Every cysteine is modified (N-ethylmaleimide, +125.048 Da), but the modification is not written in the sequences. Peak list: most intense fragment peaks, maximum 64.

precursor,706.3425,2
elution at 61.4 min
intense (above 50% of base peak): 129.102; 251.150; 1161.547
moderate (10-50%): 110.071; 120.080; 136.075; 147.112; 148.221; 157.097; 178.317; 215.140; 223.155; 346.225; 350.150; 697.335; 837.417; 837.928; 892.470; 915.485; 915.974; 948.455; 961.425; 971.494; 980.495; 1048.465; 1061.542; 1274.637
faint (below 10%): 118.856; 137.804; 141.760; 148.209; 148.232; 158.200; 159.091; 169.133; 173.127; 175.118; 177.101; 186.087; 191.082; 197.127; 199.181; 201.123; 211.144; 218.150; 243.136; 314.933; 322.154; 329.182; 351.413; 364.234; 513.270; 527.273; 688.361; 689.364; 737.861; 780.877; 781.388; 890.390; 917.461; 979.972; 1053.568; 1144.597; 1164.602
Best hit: HLLSASWDCVR (confident)
Calculated mass: 1410.6714 Da; Cleavages seen: 6 of 10; Stretches of unproven order: S6-V10
Peak labels:
110.071	immonium H
159.091	immonium W
175.118	y1
223.155	a2
251.150	b2
346.225	b3-H2O
364.234	b3
697.335	prec-H2O(2+)
890.390	y6
961.425	y7
1048.465	y8
1161.547	y9
1274.637	y10

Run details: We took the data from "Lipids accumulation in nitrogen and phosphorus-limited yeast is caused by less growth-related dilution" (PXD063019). Species in the dataset: Yarrowia lipolytica and Rhodotorula toruloides. Recorded for this sample: strain: IFO0880; material: cells; method: label-free data-dependent acquisition, Orbitrap Fusion Lumos. Protease used: trypsin. The spectra were recorded with HCD fragmentation.